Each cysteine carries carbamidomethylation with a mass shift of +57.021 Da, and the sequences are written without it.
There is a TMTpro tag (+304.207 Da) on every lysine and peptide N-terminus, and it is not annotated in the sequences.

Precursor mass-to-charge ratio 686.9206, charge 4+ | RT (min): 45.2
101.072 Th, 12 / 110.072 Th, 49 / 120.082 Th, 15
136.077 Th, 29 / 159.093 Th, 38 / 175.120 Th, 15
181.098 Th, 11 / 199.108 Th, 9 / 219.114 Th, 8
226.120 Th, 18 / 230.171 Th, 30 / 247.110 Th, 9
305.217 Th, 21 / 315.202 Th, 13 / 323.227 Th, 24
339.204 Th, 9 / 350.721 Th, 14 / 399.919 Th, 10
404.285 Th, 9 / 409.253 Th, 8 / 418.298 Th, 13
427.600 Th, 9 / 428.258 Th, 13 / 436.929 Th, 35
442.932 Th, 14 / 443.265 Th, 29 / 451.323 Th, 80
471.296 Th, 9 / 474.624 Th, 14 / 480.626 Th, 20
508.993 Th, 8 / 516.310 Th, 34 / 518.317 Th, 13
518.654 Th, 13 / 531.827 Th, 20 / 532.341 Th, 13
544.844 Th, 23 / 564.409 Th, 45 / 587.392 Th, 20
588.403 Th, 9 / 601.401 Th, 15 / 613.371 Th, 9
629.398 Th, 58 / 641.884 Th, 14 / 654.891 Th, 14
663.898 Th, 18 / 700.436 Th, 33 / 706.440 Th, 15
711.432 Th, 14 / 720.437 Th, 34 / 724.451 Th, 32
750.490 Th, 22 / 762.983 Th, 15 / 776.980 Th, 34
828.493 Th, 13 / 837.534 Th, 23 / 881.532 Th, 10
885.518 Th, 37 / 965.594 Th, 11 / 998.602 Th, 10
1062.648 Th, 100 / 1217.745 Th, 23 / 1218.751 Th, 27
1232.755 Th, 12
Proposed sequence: VKHDHTLIPTIMWLK
Est. probability: 0.99
Modified residues: only the fixed ones | Intensity explained: 35% | Source protein: Neuronal cell adhesion molecule (Nrcam, Q810U4) | Protein's organism: Mus musculus | Measured neutral mass: 2743.653 Da | Stretches of unproven order: K2-D4, P9-I11
Marked peaks:
110.072	Imm-H
159.093	Imm-W
305.217	tag ion
404.285	b_1
409.253	b_5+++
442.932	b_6+++
451.323	y_1
480.626	b_7+++
518.317	b_8+++
518.654	b_8+++ iso1
544.844	b_4++
564.409	y_2
613.371	b_5++
654.891	b_6-H2O++
663.898	b_6++
711.432	b_7-H2O++
720.437	b_7++
750.490	y_3
776.980	b_8++
881.532	y_4

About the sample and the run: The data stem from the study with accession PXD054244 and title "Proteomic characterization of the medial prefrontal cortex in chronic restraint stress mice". Species: Mus musculus. Recorded for this sample: material: medial prefrontal cortex. Peptides were produced with trypsin as the protease. Spectra from Orbitrap Fusion Lumos.